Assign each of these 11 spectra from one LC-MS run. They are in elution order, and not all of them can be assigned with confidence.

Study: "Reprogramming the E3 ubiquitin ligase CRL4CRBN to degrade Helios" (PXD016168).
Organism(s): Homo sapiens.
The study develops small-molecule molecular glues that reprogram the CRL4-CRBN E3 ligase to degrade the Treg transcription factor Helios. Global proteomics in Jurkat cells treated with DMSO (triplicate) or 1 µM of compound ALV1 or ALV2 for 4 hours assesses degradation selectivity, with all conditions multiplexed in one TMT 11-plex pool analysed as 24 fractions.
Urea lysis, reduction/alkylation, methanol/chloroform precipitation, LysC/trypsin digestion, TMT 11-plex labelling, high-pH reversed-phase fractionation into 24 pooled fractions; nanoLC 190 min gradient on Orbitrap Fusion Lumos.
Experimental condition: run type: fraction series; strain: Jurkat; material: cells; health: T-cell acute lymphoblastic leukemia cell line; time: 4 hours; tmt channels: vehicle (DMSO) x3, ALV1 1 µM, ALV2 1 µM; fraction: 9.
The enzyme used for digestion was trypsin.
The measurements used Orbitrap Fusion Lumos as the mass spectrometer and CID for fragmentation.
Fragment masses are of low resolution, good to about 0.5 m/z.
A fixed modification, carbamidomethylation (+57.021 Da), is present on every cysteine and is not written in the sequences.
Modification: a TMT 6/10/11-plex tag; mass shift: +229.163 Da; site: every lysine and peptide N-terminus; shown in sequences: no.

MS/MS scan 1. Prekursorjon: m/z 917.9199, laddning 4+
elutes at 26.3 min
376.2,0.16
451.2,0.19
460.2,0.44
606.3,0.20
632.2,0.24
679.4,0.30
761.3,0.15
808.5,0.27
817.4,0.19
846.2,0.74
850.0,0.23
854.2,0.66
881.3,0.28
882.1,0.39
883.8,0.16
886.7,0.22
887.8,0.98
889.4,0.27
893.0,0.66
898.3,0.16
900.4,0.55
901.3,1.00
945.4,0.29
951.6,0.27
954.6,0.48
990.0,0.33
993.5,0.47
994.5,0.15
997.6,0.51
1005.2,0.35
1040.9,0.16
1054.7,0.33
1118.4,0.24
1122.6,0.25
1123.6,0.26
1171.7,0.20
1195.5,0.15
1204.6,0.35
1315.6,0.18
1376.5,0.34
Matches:
#1 TIEEN[Deamidated]SFGSQTHEAASNSDSSHEGQEESSK: moderate, 80%
Matched peaks: 376.2 (y1), 679.4 (y4), 808.5 (y5), 993.5 (y7), 1122.6 (y8), 954.6 (y16²⁺), 1054.7 (y18²⁺), 817.4 (b5), 1195.5 (b9), 846.2 (b13²⁺), 881.3 (b14²⁺), 1118.4 (b19²⁺), 850.0 (b22³⁺), 893.0 (b23³⁺), 997.6 (b26³⁺), 945.4 (y16-H2O²⁺ or y25-H2O³⁺), 951.6 (b16-H2O²⁺ or y25³⁺), 990.0 (y17²⁺ or y26³⁺), 994.5 (y7 isotope)

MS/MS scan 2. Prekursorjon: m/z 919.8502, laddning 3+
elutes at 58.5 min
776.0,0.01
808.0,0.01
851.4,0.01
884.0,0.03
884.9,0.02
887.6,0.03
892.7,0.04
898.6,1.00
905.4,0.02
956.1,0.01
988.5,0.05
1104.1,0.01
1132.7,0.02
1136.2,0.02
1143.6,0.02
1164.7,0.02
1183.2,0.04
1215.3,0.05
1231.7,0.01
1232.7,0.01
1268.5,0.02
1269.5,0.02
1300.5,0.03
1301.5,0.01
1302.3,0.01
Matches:
#1 VTGPQATTGTPLVTM[Oxidation]R[Methyl]PASQAGK: very low, 35%
Matched peaks: 887.6 (y7), 988.5 (y17²⁺), 1215.3 (y22²⁺)

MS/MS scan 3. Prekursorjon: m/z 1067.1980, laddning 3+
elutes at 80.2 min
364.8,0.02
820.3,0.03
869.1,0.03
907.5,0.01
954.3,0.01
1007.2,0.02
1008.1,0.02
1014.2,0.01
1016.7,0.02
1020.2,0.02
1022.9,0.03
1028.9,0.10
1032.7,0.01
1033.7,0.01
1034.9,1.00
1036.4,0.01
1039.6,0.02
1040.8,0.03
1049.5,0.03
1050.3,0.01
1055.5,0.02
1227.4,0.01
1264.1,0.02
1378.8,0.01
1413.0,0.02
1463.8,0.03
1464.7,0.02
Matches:
#1 VTGTEGSSSTLVDYTSTSSTGGS[Phospho]PVRK: very low, 25%
#2 VTGTEGSSSTLVDYTSTSS[Phospho]TGGSPVRK: very low, 10%
#3 VTGTEGSSSTLVDYTSTS[Phospho]STGGSPVRK: very low, 10%
#4 VTGTEGSSSTLVDYTS[Phospho]TSSTGGSPVRK: very low, 5%
Matched peaks for the leading candidate: 364.8 (y4²⁺), 869.1 (y14²⁺), 1463.8 (b13), 1413.0 (b26²⁺), 820.3 (y14-H3PO4²⁺), 1034.9 (p-H3PO4³⁺), 1464.7 (b13 isotope)

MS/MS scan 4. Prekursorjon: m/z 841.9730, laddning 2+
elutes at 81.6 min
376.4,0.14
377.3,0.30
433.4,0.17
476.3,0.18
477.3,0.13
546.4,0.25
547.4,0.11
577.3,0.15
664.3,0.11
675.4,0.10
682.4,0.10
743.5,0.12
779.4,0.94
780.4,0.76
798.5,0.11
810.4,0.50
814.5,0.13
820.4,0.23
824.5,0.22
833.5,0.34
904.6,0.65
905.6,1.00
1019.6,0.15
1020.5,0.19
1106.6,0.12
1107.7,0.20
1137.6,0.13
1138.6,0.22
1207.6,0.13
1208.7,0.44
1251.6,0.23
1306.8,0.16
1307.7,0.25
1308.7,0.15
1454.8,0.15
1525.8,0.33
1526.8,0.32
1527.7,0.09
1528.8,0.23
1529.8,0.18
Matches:
#1 FVTSN[Deamidated]TQELGK: very high, 98%
Modifications: deamidation on N5 | Molecular formula: C69[13C]8H125N15[15N]2O24 | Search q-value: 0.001 | From protein: Serrate RNA effector molecule homolog (SRRT, Q9BXP5) | Protein positions: 700-710 | Residues whose order the peaks leave open: T6-Q7
Matched peaks: 376.4 (y1), 433.4 (y2), 546.4 (y3), 675.4 (y4), 904.6 (y6), 1019.6 (y7), 1106.6 (y8), 1207.6 (y9), 1306.8 (y10), 377.3 (b1), 476.3 (b2), 577.3 (b3), 664.3 (b4), 779.4 (b5), 1137.6 (b8), 1307.7 (b10), 547.4 (y3 isotope), 1308.7 (b10 isotope)

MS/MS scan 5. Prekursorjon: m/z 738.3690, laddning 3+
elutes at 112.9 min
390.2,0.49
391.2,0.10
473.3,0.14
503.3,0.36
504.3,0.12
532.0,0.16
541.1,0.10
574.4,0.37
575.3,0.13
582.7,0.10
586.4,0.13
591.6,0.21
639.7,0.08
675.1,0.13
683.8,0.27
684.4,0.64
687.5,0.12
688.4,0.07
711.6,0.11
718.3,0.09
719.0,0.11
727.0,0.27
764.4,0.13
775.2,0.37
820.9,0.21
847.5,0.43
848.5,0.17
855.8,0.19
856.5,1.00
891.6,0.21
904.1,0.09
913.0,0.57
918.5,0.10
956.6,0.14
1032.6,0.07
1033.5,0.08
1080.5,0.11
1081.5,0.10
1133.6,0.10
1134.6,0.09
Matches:
#1 PNYDM[Oxidation]TLTNACIALSQR: very high, 99%
Modifications: oxidation on M5 | Molecular formula: C90[13C]4H154N25[15N]O31S2 | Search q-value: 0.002 | From protein: Leukotriene A-4 hydrolase (LTA4H, P09960) | Protein positions: 459-475 | Residues whose order the peaks leave open: P1-L7, S15-R17
Matched peaks: 390.2 (y3), 503.3 (y4), 574.4 (y5), 687.5 (y6), 847.5 (y7), 918.5 (y8), 1032.6 (y9), 1133.6 (y10), 1080.5 (b7), 591.6 (b8²⁺), 683.8 (b10²⁺), 855.8 (b13²⁺), 586.4 (b3-H2O), 391.2 (y3 isotope), 504.3 (y4 isotope), 575.3 (y5 isotope), 848.5 (y7 isotope), 1081.5 (b7 isotope), 1134.6 (y10 isotope)

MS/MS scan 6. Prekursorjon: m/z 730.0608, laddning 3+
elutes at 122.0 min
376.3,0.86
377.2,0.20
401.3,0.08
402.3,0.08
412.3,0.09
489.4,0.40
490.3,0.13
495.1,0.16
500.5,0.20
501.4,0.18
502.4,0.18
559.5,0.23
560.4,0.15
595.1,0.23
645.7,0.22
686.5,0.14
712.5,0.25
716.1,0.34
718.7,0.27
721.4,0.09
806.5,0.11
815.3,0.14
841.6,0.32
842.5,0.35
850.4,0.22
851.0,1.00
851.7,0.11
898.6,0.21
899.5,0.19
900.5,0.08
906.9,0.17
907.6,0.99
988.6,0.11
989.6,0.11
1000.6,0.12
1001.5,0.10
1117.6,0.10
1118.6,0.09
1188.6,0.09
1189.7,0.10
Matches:
#1 GPDGLTAFEATD[Dehydrated]NQAIK: moderate, 70%
#2 GPDGLTAFEAT[Dehydrated]DNQAIK: very low, 15%
From protein: Myotrophin (MTPN, P58546) | Protein positions: 98-114
Matched peaks for the leading candidate: 376.3 (y1), 489.4 (y2), 560.4 (y3), 899.5 (y6), 1000.6 (y7), 988.6 (b8), 495.1 (b8²⁺), 1117.6 (b9), 559.5 (b9²⁺), 1188.6 (b10), 595.1 (b10²⁺), 645.7 (b11²⁺), 850.4 (b15²⁺), 906.9 (b16²⁺), 841.6 (b15-H2O²⁺ or b7), 377.2 (y1 isotope), 490.3 (y2 isotope), 900.5 (y6 isotope), 1118.6 (b9 isotope)

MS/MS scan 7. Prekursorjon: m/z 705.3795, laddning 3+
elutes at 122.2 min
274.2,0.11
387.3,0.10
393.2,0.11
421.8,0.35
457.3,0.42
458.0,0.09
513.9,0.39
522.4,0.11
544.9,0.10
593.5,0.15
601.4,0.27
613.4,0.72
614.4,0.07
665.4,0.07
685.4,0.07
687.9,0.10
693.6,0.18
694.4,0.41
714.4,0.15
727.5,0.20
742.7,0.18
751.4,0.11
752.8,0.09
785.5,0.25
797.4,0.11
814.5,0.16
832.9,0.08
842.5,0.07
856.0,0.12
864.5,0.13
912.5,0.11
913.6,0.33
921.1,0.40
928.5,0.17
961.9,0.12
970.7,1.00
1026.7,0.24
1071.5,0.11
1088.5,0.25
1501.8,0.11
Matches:
#1 SAGGVLAGALCNSNPELVR: very high, 99%
Modifications: only the fixed ones | Molecular formula: C86[13C]4H153N26[15N]O29S | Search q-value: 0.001 | From protein: Prolyl endopeptidase-like (PREPL, Q4J6C6) | Protein positions: 559-577 | Peptide ends: one end was not made by the enzyme | Residues whose order the peaks leave open: S1-L6, P15-E16
Matched peaks: 274.2 (y2), 387.3 (y3), 613.4 (y5), 727.5 (y6), 814.5 (y7), 928.5 (y8), 1088.5 (y9), 544.9 (y9²⁺), 665.4 (y12²⁺), 714.4 (b6), 785.5 (b7), 842.5 (b8), 421.8 (b8²⁺), 913.6 (b9), 457.3 (b9²⁺), 1026.7 (b10), 513.9 (b10²⁺), 694.4 (b13²⁺), 1501.8 (b14), 751.4 (b14²⁺), 921.1 (b17²⁺), 970.7 (b18²⁺), 797.4 (y7-NH3), 1071.5 (y9-NH3), 685.4 (b13-H2O²⁺), 742.7 (b14-H2O²⁺), 601.4 (b5 or y10²⁺), 614.4 (y5 isotope)

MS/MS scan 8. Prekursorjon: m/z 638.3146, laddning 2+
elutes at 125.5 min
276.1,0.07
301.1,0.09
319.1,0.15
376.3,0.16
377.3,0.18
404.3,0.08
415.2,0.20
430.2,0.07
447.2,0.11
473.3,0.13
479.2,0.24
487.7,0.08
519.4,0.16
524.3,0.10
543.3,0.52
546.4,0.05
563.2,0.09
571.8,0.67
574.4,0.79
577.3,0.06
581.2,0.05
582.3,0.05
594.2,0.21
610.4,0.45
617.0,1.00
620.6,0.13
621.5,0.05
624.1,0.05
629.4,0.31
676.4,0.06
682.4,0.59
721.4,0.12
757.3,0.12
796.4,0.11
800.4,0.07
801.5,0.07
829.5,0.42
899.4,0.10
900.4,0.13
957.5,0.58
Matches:
#1 FAAYFQQGD: very high, 99%
Modifications: only the fixed ones | Molecular formula: C57[13C]4H83N12[15N]O17 | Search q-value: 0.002 | From protein: Glucose-6-phosphate isomerase (GPI, P06744) | Protein positions: 348-356 | Peptide ends: one end was not made by the enzyme | Residues whose order the peaks leave open: Q7-D9
Matched peaks: 319.1 (y3), 447.2 (y4), 594.2 (y5), 757.3 (y6), 899.4 (y8), 377.3 (b1), 519.4 (b3), 682.4 (b4), 829.5 (b5), 957.5 (b6), 301.1 (y3-H2O), 577.3 (y5-NH3), 801.5 (a5), 629.4 (p-H2O²⁺)

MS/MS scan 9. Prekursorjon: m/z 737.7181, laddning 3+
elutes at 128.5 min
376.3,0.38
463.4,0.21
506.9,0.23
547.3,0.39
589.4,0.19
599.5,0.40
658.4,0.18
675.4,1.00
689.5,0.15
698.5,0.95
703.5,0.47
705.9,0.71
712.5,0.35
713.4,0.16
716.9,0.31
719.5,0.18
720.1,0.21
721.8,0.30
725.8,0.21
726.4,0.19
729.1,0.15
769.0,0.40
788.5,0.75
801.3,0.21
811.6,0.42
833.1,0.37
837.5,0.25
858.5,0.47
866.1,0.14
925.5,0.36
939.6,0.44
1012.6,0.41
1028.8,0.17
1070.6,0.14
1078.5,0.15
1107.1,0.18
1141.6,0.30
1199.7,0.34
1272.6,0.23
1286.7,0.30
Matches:
#1 LQQVLQMESHIQSTSD[Dehydrated]R: very low, 30%
#2 LQQVLQMESHIQST[Dehydrated]SDR: very low, 25%
#3 LQQVLQMESHIQSTS[Dehydrated]DR: very low, 20%
#4 LQQVLQMESHIQS[Dehydrated]TSDR: very low, 15%
From protein: Importin subunit beta-1 (KPNB1, Q14974) | Protein positions: 558-574
Matched peaks for the leading candidate: 547.3 (y5), 675.4 (y6), 788.5 (y7), 925.5 (y8), 463.4 (y8²⁺), 1012.6 (y9), 506.9 (y9²⁺), 1141.6 (y10), 1272.6 (y11), 599.5 (b3), 698.5 (b4), 811.6 (b5), 939.6 (b6), 1070.6 (b7), 1199.7 (b8), 1286.7 (b9), 712.5 (b10²⁺), 769.0 (b11²⁺), 833.1 (b12²⁺), 658.4 (y6-NH3), 703.5 (b10-H2O²⁺)

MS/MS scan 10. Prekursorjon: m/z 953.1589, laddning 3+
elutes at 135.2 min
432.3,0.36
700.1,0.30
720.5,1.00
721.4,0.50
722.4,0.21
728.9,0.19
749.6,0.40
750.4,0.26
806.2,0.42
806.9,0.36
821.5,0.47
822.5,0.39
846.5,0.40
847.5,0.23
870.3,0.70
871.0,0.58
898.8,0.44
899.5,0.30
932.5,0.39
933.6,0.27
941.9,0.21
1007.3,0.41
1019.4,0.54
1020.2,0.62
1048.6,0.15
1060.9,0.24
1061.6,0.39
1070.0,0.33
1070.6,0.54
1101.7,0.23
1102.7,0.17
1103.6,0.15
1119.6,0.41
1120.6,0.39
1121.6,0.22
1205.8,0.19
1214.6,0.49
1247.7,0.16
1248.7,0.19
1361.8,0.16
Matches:
#1 SN[Deamidated]ELGDVGVHCVLQGLQTPSCK: moderate, 80%
Matched peaks: 720.5 (y4), 821.5 (y5), 1119.6 (y8), 1247.7 (y9), 728.9 (y18³⁺), 432.3 (b2), 846.5 (b6), 700.1 (b11²⁺), 749.6 (b12²⁺), 806.2 (b13²⁺), 870.3 (b14²⁺), 898.8 (b15²⁺), 1019.4 (b17²⁺), 1070.0 (b18²⁺), 1060.9 (b18-H2O²⁺ or b18-NH3²⁺), 1101.7 (b9 or y8-H2O), 721.4 (y4 isotope), 847.5 (b6 isotope)

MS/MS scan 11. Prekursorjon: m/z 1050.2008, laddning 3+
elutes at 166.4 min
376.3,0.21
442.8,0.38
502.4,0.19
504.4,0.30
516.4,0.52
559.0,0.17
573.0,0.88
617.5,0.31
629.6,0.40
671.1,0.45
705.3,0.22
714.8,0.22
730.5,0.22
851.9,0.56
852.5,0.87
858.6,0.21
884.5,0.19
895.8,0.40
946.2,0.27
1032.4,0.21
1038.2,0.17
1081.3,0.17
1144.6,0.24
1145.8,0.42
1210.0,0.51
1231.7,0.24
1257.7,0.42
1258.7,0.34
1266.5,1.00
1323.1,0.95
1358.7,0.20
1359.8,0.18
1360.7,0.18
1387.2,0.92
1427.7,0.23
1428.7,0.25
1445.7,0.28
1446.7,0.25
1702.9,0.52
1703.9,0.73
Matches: no reliable match